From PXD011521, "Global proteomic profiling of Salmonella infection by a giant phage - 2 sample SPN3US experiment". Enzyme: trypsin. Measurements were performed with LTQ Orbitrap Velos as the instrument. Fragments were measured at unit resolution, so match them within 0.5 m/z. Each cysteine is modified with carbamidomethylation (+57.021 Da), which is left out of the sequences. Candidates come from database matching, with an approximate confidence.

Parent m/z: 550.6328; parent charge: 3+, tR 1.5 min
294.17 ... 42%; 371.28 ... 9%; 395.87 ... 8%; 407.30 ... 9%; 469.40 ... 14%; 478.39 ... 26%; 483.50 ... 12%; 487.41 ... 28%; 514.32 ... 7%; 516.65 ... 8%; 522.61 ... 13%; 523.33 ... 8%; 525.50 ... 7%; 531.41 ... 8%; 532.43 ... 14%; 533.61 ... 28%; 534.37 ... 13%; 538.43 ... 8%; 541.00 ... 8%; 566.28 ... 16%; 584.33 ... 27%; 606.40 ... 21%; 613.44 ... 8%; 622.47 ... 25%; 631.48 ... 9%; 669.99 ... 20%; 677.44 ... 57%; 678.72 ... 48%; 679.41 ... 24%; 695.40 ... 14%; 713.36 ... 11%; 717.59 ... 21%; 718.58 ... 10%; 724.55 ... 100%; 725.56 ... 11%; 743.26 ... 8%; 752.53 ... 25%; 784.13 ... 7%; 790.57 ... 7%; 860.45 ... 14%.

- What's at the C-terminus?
  That is lysine (K).

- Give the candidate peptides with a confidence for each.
  TTPQGVEFLAQALFK
Confidence in the match: secure

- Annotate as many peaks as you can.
  y2 294.17 | y7 2+ 395.87 | y3 407.30 | y8 2+ 469.40 | y4 or b9-H2O 2+ 478.39 | b9 2+ 487.41 | b6-H2O 566.28 | b6 584.33 | y5 606.40 | b12-H2O 2+ 613.44 | b12 2+ 622.47 | b13-H2O 2+ 669.99 | y6 677.44 | b13 2+ 678.72 | b7-H2O 695.40 | b7 713.36 | y13 2+ 724.55 | b14 2+ 752.53 | y7 790.57 | b8 860.45

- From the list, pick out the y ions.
  y2, y3, y5, y6, y7, y8 and y13.

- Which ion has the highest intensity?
  The signal at m/z 724.55 is annotated y13 2+: the last 13 residues (PQGVEFLAQALFK), charge 2+.

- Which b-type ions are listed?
  b6, b7, b8, b9, b12, b13 and b14.

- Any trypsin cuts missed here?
  None.